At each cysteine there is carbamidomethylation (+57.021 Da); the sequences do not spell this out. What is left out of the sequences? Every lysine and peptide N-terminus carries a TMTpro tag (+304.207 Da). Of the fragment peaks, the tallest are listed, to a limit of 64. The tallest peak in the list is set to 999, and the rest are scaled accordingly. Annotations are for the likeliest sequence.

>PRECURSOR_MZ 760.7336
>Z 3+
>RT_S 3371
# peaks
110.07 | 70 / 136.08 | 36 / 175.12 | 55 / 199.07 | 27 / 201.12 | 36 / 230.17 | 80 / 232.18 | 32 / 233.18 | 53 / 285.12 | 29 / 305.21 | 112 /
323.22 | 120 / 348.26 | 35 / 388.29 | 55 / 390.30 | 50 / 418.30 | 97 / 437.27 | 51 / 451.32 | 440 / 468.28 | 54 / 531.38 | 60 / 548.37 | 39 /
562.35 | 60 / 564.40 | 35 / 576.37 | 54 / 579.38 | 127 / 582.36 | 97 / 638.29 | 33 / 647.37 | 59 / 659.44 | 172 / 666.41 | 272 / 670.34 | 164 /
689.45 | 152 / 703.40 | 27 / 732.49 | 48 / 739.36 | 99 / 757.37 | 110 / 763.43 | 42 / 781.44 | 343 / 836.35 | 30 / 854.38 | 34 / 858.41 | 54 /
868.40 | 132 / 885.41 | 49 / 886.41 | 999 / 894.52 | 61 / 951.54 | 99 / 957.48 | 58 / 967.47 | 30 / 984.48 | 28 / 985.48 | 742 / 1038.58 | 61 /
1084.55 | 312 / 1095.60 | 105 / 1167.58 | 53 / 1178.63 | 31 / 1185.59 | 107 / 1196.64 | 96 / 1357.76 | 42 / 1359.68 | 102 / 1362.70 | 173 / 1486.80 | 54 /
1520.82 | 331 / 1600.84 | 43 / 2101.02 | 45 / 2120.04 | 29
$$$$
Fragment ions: 451.32 y1, 579.38 y2, 666.41 y3, 781.44 y4, 894.52 y5, 951.54 y6, 1038.58 y7, 1095.60 y8, 1196.64 y9, 468.28 b1, 670.34 b3, 757.37 b4, 886.41 b5, 985.48 b6, 1084.55 b7, 1185.59 b8, 562.35 y2-NH3, 763.43 y4-H2O, 1178.63 y9-H2O, 739.36 b4-H2O, 868.40 b5-H2O, 967.47 b6-H2O, 1167.58 b8-H2O, 858.41 a5, 957.48 a6, 201.12 VT internal, 136.08 immonium Y, 305.21 intact tag
Candidate: YSN(deam)SEVVTGSGLDSQK
Estimated confidence: very strong
Modified residues: deamidation on N3
Precursor error: +0.5 ppm
Explained intensity: 66%
Bond coverage: 14 of 15
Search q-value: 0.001
Protein: Cytoplasmic FMR1-interacting protein (Cyfip2, A0A0G2JT63)
Observed mass: 2279.179 Da

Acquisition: Taxon: Rattus norvegicus. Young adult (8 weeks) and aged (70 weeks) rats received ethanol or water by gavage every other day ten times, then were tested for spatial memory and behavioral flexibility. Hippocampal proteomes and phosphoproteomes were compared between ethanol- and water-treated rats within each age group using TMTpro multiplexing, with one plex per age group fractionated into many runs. Recorded for this sample: material: hippocampus; time: aged (70 weeks old at start); tmt mix: ethanol gavage and water gavage rats; fraction: 18. Proteins were cut into peptides with trypsin. MS used: Q Exactive HF.